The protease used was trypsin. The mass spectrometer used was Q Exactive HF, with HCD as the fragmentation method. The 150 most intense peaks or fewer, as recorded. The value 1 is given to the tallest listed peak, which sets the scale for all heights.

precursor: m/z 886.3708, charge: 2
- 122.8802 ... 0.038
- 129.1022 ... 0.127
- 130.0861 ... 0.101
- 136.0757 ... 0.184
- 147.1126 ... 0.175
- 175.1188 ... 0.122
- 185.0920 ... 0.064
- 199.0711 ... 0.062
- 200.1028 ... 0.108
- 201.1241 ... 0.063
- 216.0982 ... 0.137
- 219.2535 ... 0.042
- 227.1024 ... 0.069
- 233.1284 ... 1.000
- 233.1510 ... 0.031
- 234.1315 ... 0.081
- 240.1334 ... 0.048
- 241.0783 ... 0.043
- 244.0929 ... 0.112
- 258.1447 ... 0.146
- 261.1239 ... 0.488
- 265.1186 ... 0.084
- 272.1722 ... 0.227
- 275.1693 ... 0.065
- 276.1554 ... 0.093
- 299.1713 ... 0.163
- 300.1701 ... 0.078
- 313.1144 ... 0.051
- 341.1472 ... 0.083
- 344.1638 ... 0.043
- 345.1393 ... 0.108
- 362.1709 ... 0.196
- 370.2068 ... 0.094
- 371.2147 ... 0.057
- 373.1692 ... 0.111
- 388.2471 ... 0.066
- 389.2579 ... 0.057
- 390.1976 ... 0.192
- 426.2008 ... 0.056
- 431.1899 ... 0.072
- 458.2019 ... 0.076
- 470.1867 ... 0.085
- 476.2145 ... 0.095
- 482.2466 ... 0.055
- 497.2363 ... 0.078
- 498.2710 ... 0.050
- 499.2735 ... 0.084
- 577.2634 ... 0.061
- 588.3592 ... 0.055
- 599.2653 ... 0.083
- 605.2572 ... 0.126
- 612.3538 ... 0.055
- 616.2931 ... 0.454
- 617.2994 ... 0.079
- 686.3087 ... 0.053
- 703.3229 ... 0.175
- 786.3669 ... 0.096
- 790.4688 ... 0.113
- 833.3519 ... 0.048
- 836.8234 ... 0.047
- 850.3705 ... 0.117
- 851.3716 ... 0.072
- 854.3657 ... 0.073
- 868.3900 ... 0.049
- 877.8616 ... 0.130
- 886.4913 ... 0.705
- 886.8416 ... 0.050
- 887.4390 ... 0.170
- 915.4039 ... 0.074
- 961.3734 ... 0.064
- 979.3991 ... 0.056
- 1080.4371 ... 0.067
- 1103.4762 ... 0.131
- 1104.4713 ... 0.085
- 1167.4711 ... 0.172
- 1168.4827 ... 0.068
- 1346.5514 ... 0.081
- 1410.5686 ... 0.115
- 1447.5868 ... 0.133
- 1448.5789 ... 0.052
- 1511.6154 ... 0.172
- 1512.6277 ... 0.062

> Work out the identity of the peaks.
y1+ +K at 147.1126, y2+ +E at 276.1554, y3+ +N at 390.1976, y5+ +PE at 616.2931, y6+ +S at 703.3229, y7+ +M(ox) at 850.3705, y8+ +E at 979.3991, y9+ +T at 1080.4371, y10+ +S at 1167.4711, y12+ +NE at 1410.5686, y13+ +T at 1511.6154, b2+ +PY at 261.1239, b3+ +T at 362.1709, b4+ +N at 476.2145, b5+ +E at 605.2572, y1-H2O+ at 129.1022, y1-NH3+ at 130.0861, y2-H2O+ at 258.1447, y3-NH3+ at 373.1692, y5-NH3+ at 599.2653, y7-CH4SO+ at 786.3669, y8-CH4SO+ at 915.4039, b3-H2O+ at 344.1638, b4-H2O+ at 458.2019, a2+ at 233.1284, a5+ at 577.2634, p-CH4SO++ at 854.3657, p-NH3++ at 877.8616, int. SP at 185.0920, int. TN at 216.0982, int. PE at 227.1024, int. NE at 244.0929, int. YT at 265.1186, int. PEN at 341.1472, int. TNE at 345.1393, int. PENE at 470.1867, imm. Y at 136.0757, a2+ isotope at 234.1315, y5+ isotope at 617.2994, y7+ isotope at 851.3716, y10+ isotope at 1168.4827, y13+ isotope at 1512.6277

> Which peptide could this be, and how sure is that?
PYTNESTEM(ox)SPENEK
Confidence in the match: near certain, 99%
Could also be: none close

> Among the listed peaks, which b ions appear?
b2, b3, b4 and b5.

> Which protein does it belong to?
US6 (CELE_F46C8.3, Q9GYP5, Caenorhabditis elegans), residues 148 to 162.

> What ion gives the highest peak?
m/z 233.1284 is a2+: the first 2 residues (PY), charge 1+, minus CO.